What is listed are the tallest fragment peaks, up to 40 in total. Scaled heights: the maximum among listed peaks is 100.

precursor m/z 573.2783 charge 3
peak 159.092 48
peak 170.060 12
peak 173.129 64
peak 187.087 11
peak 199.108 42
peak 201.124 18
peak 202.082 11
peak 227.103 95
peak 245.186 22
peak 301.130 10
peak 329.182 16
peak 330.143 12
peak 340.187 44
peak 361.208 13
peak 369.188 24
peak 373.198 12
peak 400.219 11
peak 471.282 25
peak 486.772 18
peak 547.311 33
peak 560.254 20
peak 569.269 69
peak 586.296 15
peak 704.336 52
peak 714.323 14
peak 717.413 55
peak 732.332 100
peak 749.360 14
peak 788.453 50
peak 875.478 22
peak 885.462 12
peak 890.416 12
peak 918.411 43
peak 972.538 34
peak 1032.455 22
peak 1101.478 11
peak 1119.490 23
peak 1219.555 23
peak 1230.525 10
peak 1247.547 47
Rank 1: RPDAEYWNSQPEIL
Conf.: 0.99
PTMs: none | Elemental formula: C77H112N20O25 | Calculated monoisotopic mass: 1716.8107 Da | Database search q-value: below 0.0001 | Residues the ladder does not order: R1-D3, A4-E5, P11-E12
Assigned peaks:
peak 159.092 48 (imm W)
peak 170.060 12 (unknown)
peak 173.129 64 (unknown)
peak 187.087 11 (unknown)
peak 199.108 42 (PE-CO internal)
peak 201.124 18 (unknown)
peak 202.082 11 (NS internal)
peak 227.103 95 (PE internal)
peak 245.186 22 (y2)
peak 301.130 10 (WN internal)
peak 329.182 16 (unknown)
peak 330.143 12 (NSQ internal)
peak 340.187 44 (PEI internal)
peak 361.208 13 (unknown)
peak 369.188 24 (b3)
peak 373.198 12 (unknown)
peak 400.219 11 (unknown)
peak 471.282 25 (y4)
peak 486.772 18 (unknown)
peak 547.311 33 (unknown)
peak 560.254 20 (unknown)
peak 569.269 69 (b5)
peak 586.296 15 (unknown)
peak 704.336 52 (a6)
peak 714.323 14 (b6-H2O)
peak 717.413 55 (unknown)
peak 732.332 100 (b6)
peak 749.360 14 (unknown)
peak 788.453 50 (unknown)
peak 875.478 22 (unknown)
peak 885.462 12 (unknown)
peak 890.416 12 (a7)
peak 918.411 43 (b7)
peak 972.538 34 (unknown)
peak 1032.455 22 (b8)
peak 1101.478 11 (b9-H2O)
peak 1119.490 23 (b9)
peak 1219.555 23 (a10)
peak 1230.525 10 (b10-NH3)
peak 1247.547 47 (b10)

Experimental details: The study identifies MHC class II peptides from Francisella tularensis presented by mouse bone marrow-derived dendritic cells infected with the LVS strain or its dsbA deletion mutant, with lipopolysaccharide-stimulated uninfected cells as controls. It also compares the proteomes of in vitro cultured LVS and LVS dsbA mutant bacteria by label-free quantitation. The peptides went into the measurement without being digested by a protease. Instrument: Q Exactive.